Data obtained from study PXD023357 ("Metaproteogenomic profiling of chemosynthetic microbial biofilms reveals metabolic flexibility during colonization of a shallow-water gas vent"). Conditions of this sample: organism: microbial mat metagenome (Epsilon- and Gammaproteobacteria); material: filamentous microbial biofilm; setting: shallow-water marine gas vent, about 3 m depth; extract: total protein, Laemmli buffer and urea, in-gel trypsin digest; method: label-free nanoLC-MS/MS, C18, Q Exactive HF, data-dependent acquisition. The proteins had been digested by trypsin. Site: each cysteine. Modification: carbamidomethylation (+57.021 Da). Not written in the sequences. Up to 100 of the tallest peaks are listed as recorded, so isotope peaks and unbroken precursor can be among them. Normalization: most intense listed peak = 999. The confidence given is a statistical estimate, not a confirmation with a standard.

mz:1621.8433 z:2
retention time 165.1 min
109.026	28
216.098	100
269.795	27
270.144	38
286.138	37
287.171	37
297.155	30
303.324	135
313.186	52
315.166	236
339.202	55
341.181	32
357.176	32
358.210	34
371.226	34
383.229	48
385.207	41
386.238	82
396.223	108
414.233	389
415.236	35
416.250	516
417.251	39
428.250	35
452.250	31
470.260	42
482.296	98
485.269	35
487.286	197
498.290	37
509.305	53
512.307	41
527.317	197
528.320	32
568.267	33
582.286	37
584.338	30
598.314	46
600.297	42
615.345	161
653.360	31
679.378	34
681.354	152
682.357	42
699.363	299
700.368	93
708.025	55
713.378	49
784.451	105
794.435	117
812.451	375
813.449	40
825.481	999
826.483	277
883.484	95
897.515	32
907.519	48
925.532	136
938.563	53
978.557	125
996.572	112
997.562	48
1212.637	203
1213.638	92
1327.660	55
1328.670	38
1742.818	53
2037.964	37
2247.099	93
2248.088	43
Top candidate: TGGVVIGDIIAPIFFNTAEDGGCIPIQAPTAK
Conf.: 0.99
Calculated monoisotopic mass: 3241.6693 Da
Intensity explained: 85%
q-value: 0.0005
Measured neutral mass: 3241.672 Da
Order not fixed by the main ion series: T1-G3, P12-F15, N16-E19, G21-C23, P25-I26, P29-K32
Ions assigned:
  216.098 b3
  270.144 int APT
  286.138 int IGD
  287.171 a4
  297.155 b4-H2O
  313.186 int IQA
  315.166 b4
  339.202 int PIQ
  341.181 int APTA
  358.210 int PIF
  385.207 int VIGD
  386.238 a5
  396.223 b5-H2O
  414.233 b5
  415.236 b5+i
  416.250 y4
  417.251 y4+i
  470.260 y5-NH3
  487.286 y5
  509.305 b6-H2O
  527.317 b6
  528.320 b6+i
  584.338 b7
  598.314 y6-NH3
  615.345 y6
  681.354 b8-H2O
  682.357 b8-H2O+i
  699.363 b8
  700.368 b8+i
  784.451 a9
  794.435 b9-H2O
  812.451 b9
  813.449 b9+i
  825.481 y8
  826.483 y8+i
  907.519 b10-H2O
  925.532 b10
  938.563 y9
  978.557 b11-H2O
  996.572 b11
  1212.637 y12
  1213.638 y12+i
  1327.660 y13
  1328.670 y13+i
  1742.818 y17
  2247.099 y21
  2248.088 y21+i